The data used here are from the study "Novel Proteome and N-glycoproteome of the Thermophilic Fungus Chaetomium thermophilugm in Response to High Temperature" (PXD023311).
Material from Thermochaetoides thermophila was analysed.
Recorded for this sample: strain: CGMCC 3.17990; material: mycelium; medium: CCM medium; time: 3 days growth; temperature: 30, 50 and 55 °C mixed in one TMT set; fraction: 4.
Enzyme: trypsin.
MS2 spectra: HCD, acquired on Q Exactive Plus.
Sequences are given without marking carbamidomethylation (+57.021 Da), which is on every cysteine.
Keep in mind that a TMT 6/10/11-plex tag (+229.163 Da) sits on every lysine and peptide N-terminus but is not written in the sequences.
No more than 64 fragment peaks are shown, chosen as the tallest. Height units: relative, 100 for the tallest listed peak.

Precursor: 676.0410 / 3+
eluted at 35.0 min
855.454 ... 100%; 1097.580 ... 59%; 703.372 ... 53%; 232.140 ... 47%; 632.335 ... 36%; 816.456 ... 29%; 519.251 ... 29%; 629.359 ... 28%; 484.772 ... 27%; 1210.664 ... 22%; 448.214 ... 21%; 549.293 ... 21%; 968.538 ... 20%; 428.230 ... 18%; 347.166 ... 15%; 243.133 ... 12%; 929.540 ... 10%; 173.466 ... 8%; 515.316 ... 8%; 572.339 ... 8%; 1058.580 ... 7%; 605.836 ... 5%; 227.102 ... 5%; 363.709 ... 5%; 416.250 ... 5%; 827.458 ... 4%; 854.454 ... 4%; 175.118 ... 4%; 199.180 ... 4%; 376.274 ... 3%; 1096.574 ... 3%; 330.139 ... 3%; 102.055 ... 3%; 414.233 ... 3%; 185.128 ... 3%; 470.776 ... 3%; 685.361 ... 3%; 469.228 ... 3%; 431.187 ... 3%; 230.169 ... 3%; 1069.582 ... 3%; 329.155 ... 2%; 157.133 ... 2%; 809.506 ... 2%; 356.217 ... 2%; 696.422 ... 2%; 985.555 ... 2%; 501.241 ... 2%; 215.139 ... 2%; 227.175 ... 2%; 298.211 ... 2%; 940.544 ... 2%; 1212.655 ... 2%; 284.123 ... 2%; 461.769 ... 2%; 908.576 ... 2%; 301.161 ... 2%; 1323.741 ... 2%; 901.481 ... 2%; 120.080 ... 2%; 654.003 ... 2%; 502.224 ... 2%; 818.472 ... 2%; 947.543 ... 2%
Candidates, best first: {"WVGGPEIELIAIATN[+0.9840]GR": "99%"}
Mods: deamidation on N15; Elemental formula: C89[13C]4H149N22[15N]O27; Stretches of unproven order: P5-E6
Fragment annotation: 855.45 b6, 1097.58 b8, 703.37 y7, 232.14 y2, 632.34 y6, 816.46 y8, 519.25 y5, 629.36 b4, 1210.66 b9, 448.21 y4, 968.54 b7, 347.17 y3, 243.13 internal EI, 929.54 y9, 515.32 b2, 572.34 b3, 1058.58 y10, 227.10 internal PE, 416.25 b1, 827.46 a6, 175.12 y1, 199.18 internal LI-CO, 330.14 y3-NH3, 102.06 imm(E), 185.13 internal IA, 685.36 y7-H2O, 469.23 internal PEIE, 431.19 y4-NH3, 230.17 cleaved tag, 1069.58 a8, 329.16 y3-H2O, 157.13 internal IA-CO, 356.22 internal IEL, 501.24 y5-H2O, 215.14 internal EI-CO, 227.18 internal LI, 298.21 internal LIA, 940.54 a7, 284.12 internal GPE, 1323.74 b10, 502.22 y5-NH3